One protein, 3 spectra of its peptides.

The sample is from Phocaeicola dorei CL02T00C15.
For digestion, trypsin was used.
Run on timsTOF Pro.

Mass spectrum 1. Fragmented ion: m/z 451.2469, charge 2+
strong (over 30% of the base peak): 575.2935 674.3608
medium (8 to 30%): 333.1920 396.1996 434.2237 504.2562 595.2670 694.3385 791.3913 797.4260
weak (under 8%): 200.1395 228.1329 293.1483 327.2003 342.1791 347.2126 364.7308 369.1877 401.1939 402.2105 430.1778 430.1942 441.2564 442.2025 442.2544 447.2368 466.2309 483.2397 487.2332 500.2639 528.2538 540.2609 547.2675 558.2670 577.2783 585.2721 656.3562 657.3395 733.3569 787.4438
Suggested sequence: NIVAGNWK
Reliability: secure
Ions assigned: 200.14: a2; 228.13: b2; 327.20: b3; 333.19: y2; 342.18: int. VAGN; 447.24: y3; 487.23: y4-NH3; 504.26: y4; 558.27: y5-NH3; 575.29: y5; 657.34: y6-NH3; 674.36: y6; 787.44: y7

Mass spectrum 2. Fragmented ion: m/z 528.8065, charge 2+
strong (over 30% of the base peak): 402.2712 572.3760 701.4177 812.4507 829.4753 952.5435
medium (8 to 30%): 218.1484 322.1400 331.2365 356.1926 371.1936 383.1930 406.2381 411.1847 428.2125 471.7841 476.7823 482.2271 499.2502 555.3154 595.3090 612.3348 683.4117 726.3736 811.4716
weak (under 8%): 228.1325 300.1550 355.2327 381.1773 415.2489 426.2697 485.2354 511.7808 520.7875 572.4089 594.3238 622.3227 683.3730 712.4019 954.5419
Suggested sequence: NLQEGIALAK
Reliability: secure
Ions assigned: 218.15: y2; 228.13: b2; 300.16: int. EGI; 331.24: y3; 355.23: int. GIAL; 356.19: b3; 371.19: int. LQE; 402.27: y4; 406.24: y8-H2O++; 428.21: int. LQEG; 471.78: y9++; 485.24: b4; 572.38: y6; 683.41: y7-H2O; 701.42: y7; 726.37: b7; 811.47: y8-H2O; 812.45: y8-NH3; 829.48: y8

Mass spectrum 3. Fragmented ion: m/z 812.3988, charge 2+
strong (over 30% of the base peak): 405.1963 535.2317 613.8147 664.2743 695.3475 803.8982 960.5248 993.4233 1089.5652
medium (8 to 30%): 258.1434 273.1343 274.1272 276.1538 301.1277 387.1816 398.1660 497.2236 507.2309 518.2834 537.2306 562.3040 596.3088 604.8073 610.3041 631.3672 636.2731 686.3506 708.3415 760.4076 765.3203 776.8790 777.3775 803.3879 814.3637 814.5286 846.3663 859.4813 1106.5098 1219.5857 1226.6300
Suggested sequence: AYYHETVEILEEK
Reliability: secure
Ions assigned: 258.14: y2-H2O; 273.13: int. YH-CO; 276.15: y2; 301.13: int. YH; 387.18: y3-H2O; 398.17: b3; 405.20: y3; 497.22: b8++; 507.23: a4; 518.28: y4; 535.23: b4; 604.81: y10-H2O++; 610.30: b10++; 613.81: y10++; 631.37: y5; 636.27: a5; 664.27: b5; 686.35: y11-H2O++; 695.35: y11++; 760.41: y6; 765.32: b6; 776.88: y12++; 777.38: y12++ isotope; 803.39: precursor-H2O++; 803.90: precursor-NH3++; 846.37: b7-H2O; 859.48: y7; 960.52: y8; 993.42: b8; 1089.57: y9; 1106.51: b9; 1219.59: b10; 1226.63: y10

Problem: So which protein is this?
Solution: Triosephosphate isomerase (tpiA, A0A5M5ZUY7).

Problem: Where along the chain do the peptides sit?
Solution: NIVAGNWK (4-11), NLQEGIALAK (15-24), AYYHETVEILEEK (101-113).

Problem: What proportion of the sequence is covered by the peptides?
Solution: Covered residues: 31/251 (12%).